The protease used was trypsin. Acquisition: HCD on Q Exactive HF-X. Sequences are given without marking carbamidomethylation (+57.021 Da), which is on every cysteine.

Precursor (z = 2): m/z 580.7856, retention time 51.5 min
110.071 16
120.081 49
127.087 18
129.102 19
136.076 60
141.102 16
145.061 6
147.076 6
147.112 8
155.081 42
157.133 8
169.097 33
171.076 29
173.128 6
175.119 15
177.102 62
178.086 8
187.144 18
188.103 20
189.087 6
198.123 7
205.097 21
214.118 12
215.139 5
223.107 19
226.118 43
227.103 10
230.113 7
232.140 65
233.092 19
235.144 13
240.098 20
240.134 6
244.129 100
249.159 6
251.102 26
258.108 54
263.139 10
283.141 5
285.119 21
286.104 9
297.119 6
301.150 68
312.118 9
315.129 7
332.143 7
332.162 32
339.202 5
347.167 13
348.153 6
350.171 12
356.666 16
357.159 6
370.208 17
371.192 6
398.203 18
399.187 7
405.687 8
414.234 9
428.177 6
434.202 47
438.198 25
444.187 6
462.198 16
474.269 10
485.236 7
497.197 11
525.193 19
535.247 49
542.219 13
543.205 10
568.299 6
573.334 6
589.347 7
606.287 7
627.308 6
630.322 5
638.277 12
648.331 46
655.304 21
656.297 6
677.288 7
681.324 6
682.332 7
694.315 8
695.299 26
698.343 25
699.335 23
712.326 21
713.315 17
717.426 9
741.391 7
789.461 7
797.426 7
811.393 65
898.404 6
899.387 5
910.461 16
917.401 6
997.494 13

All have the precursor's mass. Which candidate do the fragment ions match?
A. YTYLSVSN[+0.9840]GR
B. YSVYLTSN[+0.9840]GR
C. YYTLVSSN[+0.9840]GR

B.

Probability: 0.99
Interpreted peaks: {"y(1)": 175.119, "y(2)": 232.140, "y(3)": 347.167, "y(4)": 434.202, "y(5)": 535.247, "y(6)": 648.331, "y(7)": 811.393, "y(8)": 910.461, "y(9)": 997.494, "b(2)": 251.102, "b(3)": 350.171, "y(6)-H2O": 630.322, "b(2)-H2O": 233.092, "b(3)-H2O": 332.162, "a(2)": 223.107, "imm Y": 136.076}